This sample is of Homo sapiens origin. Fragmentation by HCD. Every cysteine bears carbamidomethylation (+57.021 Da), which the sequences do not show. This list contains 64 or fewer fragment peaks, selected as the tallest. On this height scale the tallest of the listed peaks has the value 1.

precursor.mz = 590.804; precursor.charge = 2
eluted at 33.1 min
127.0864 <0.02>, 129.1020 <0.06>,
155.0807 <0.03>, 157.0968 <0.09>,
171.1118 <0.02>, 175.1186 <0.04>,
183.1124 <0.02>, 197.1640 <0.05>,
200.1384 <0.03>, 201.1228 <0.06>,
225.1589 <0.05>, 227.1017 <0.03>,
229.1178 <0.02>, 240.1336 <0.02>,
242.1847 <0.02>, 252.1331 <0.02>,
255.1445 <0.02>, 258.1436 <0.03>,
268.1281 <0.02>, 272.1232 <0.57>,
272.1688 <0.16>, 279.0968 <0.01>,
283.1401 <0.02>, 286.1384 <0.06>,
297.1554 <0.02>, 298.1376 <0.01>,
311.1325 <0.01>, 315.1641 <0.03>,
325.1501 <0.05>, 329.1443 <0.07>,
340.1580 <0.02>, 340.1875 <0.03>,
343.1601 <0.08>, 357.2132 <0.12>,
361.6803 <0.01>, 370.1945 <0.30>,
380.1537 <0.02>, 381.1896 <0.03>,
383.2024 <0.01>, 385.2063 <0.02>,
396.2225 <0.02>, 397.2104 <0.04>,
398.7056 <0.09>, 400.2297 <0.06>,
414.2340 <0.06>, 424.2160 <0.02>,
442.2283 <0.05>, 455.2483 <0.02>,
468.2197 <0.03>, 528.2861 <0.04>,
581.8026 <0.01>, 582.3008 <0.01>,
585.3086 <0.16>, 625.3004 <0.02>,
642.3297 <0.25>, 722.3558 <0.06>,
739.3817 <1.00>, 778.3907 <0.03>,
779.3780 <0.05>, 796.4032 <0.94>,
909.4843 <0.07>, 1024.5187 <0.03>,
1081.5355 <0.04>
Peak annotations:
* 175.12 = y1
* 272.17 = y2
* 400.23 = y3
* 528.29 = y4
* 585.31 = y5
* 642.33 = y6
* 739.38 = y7
* 370.19 = y7^2
* 796.40 = y8
* 398.71 = y8^2
* 909.48 = y9
* 455.25 = y9^2
* 1024.52 = y10
* 1081.54 = y11
* 157.10 = b2
* 272.12 = b3
* 385.21 = b4
* 442.23 = b5
* 255.14 = y2-17
* 383.20 = y3-17
* 625.30 = y6-17
* 722.36 = y7-17
* 361.68 = y7-17^2
* 779.38 = y8-17
* 424.22 = b5-18
* 129.10 = a2
* 357.21 = a4
* 414.23 = a5
* 581.80 = p-18^2
* 127.09 = GP-28 internal
* 155.08 = GP internal
* 171.11 = LG internal
* 201.12 = DL-28 internal
* 229.12 = DL internal
* 286.14 = GDL internal
* 340.16 = PGGQ internal
* 343.16 = GDLG internal
* 468.22 = PGGQQ internal
* 582.30 = p-18^2 13C
First choice: VGDLGPGGQQPR
How sure: almost certain, 99%
PTMs: none
Calculated mass: 1179.5996 Da
Explained intensity: 87%
Bond coverage: 11 of 11
Protein: BBSome complex member BBS1 (BBS1, Q8NFJ9)
Residues: 56-67
Taxon: Homo sapiens
Precursor neutral mass: 1179.593 Da